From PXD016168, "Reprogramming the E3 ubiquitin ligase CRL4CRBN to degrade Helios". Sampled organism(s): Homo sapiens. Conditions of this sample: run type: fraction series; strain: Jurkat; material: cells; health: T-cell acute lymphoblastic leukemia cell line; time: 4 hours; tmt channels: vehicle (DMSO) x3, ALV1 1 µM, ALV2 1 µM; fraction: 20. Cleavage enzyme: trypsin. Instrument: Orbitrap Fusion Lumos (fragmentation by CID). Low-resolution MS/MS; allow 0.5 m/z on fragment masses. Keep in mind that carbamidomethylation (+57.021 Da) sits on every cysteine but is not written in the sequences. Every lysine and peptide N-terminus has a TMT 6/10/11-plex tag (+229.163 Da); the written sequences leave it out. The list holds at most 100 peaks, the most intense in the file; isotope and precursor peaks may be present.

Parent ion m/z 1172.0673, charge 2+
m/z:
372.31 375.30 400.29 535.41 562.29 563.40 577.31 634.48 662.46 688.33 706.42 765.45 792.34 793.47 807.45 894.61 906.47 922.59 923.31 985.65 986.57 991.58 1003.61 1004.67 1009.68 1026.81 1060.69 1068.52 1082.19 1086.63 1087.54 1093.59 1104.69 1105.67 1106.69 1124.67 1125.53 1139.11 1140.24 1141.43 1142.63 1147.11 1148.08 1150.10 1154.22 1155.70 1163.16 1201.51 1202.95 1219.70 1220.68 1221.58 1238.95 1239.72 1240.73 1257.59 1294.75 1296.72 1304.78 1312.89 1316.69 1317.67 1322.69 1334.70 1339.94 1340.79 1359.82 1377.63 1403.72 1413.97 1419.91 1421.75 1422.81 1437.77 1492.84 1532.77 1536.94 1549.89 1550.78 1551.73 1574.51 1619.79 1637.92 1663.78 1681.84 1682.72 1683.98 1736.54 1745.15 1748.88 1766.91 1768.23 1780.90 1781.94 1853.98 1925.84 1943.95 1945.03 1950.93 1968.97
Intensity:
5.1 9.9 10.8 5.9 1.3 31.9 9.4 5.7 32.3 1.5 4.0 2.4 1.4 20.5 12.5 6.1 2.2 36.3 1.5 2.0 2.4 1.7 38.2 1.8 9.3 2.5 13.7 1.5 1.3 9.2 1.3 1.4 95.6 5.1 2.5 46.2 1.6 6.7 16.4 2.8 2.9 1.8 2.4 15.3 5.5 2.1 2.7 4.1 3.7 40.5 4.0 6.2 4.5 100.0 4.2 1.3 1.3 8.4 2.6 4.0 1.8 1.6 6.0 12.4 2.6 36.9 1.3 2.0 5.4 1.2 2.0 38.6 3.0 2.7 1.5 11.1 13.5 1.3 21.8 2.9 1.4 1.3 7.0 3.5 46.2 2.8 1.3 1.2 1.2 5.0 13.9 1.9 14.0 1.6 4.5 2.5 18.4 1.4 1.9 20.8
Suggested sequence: GIYVMESDDTPVTESDLSR
Confidence: 99%
PTMs: only the fixed ones
Calculated monoisotopic mass: 2342.1151 Da
Taxon: Homo sapiens
Identified fragments: a2 = 372.31, y3 = 375.30, b2 = 400.29, a3 = 535.41, b3 = 563.40, y5 = 577.31, a4 = 634.48, b4 = 662.46, y6 = 706.42, a5 = 765.45, b5 = 793.47, y7 = 807.45, a6 = 894.61, y8 = 906.47, b6 = 922.59, y9-NH3 = 986.57, b7-H2O = 991.58, y9 = 1003.61, y9 isotope = 1004.67, b7 = 1009.68, y10-H2O = 1086.63, y10 = 1104.69, y10 isotope = 1105.67, b8 = 1124.67, b8 isotope = 1125.53, prec-H2O(2+) = 1163.16, y11 = 1219.70, y11 isotope = 1220.68, b9-H2O = 1221.58, b9 = 1239.72, b9 isotope = 1240.73, b10-H2O = 1322.69, y12 = 1334.70, b10 = 1340.79, y13-H2O = 1403.72, y13 = 1421.75, y13 isotope = 1422.81, b11 = 1437.77, y14-H2O = 1532.77, b12 = 1536.94, y14 = 1550.78, y14 isotope = 1551.73, b13 = 1637.92, y15-H2O = 1663.78, y15 = 1681.84, y15 isotope = 1682.72, b14-H2O = 1748.88, b14 = 1766.91, y16 = 1780.90, y16 isotope = 1781.94, b15 = 1853.98, y17 = 1943.95, y17 isotope = 1945.03, b16-H2O = 1950.93, b16 = 1968.97